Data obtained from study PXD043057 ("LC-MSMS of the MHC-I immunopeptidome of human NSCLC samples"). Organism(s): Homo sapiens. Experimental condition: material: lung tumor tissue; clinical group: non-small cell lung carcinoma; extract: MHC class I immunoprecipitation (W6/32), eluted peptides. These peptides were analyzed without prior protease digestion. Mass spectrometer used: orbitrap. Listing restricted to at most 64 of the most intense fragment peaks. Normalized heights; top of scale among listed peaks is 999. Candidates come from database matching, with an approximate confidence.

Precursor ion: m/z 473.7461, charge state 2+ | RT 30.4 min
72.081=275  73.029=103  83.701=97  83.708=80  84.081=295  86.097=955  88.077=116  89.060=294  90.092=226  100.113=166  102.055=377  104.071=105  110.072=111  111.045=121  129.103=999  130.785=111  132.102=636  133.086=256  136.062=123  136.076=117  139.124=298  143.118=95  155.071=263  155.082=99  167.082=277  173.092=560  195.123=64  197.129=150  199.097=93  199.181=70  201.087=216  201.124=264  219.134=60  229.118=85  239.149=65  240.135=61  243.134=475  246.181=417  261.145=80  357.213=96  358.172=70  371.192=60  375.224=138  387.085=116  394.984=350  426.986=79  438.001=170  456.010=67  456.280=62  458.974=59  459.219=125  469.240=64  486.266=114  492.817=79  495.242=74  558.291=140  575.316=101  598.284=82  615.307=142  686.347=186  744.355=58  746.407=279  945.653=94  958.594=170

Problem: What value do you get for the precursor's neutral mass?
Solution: Computed: 945.478 Da. Method: (m/z − 1.00728) × 2.

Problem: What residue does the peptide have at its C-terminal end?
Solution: Leucine or isoleucine, L/I.

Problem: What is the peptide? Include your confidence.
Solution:
1) AEKTGAQEL	secure, 99%

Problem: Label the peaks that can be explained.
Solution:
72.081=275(n/a)  73.029=103(n/a)  83.701=97(n/a)  83.708=80(n/a)  84.081=295(immonium K-NH3)  86.097=955(immonium L/I)  88.077=116(n/a)  89.060=294(n/a)  90.092=226(n/a)  100.113=166(n/a)  102.055=377(immonium E)  104.071=105(n/a)  110.072=111(n/a)  111.045=121(n/a)  129.103=999(n/a)  130.785=111(n/a)  132.102=636(y1)  133.086=256(n/a)  136.062=123(n/a)  136.076=117(n/a)  139.124=298(n/a)  143.118=95(n/a)  155.071=263(n/a)  155.082=99(n/a)  167.082=277(n/a)  173.092=560(a2)  195.123=64(n/a)  197.129=150(n/a)  199.097=93(n/a)  199.181=70(n/a)  201.087=216(b2)  201.124=264(n/a)  219.134=60(n/a)  229.118=85(n/a)  239.149=65(n/a)  240.135=61(n/a)  243.134=475(y2-H2O)  246.181=417(n/a)  261.145=80(y2)  357.213=96(n/a)  358.172=70(internal-TGAQ)  371.192=60(y3-H2O)  375.224=138(n/a)  387.085=116(n/a)  394.984=350(n/a)  426.986=79(n/a)  438.001=170(n/a)  456.010=67(n/a)  456.280=62(n/a)  458.974=59(n/a)  459.219=125(n/a)  469.240=64(b5-H2O)  486.266=114(n/a)  492.817=79(n/a)  495.242=74(n/a)  558.291=140(b6)  575.316=101(n/a)  598.284=82(n/a)  615.307=142(n/a)  686.347=186(b7)  744.355=58(n/a)  746.407=279(y7)  945.653=94(n/a)  958.594=170(n/a)

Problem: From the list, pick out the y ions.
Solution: y1, y2 and y7.

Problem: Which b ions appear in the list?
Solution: b2, b6 and b7.